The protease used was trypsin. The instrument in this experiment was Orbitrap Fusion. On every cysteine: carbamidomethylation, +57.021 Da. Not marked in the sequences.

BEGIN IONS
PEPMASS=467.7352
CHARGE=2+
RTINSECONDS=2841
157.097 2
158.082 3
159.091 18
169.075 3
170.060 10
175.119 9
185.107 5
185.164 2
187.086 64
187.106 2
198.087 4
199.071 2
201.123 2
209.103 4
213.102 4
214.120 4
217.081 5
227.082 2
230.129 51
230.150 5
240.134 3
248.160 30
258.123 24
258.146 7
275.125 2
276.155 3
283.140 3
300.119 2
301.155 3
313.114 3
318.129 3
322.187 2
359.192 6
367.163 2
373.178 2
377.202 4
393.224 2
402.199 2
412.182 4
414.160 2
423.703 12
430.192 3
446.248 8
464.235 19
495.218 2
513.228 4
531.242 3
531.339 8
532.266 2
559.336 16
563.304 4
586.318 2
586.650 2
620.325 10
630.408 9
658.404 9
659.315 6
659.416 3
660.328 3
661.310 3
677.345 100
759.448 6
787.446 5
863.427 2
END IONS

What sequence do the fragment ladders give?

The precursor sits at m/z 467.7352 with charge 2+, so the neutral mass is 933.456 Da.

The y series is read from the C-terminus and starts from water plus a proton (19.018):
y2 248.160: +229.142 = a gap that may be K + T (this step gives no order)
y3 377.202: +129.042 = E
y4 464.235: +87.033 = S
y5 563.304: +99.069 = V
y6 620.325: +57.021 = G
y7 677.345: +57.020 = G
y8 863.427: +186.082 = W
Whole peptide (MH+) minus the last y ion: 71.04 = A

These singly charged ions give only part of the sequence: AWGGVSE<gap 229.142>.

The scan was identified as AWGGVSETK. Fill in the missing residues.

- TK: calculated 229.143, observed 229.142
Calculated mass 933.456 Da; observed 933.456 Da.

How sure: very strong
Matched peaks:
ion	m/z
int. GV	157.097
imm. W	159.091
int. VS	187.106
int. SE-H2O	199.071
int. GGV	214.120
int. SE	217.081
a2	230.129
y2-H2O	230.150
y2	248.160
b2	258.123
int. SET-H2O	300.119
int. SET	318.129
y3-H2O	359.192
y3	377.202
y8-NH3^2+	423.703
y4	464.235
y5	563.304
y6	620.325
y7	677.345
y8	863.427
Probable second peptide in the scan: RFAAIVEK, 2+, precursor 467.28. Ions: y2 276.155, b4 446.248, b5 559.336, b6 658.404, b7 787.446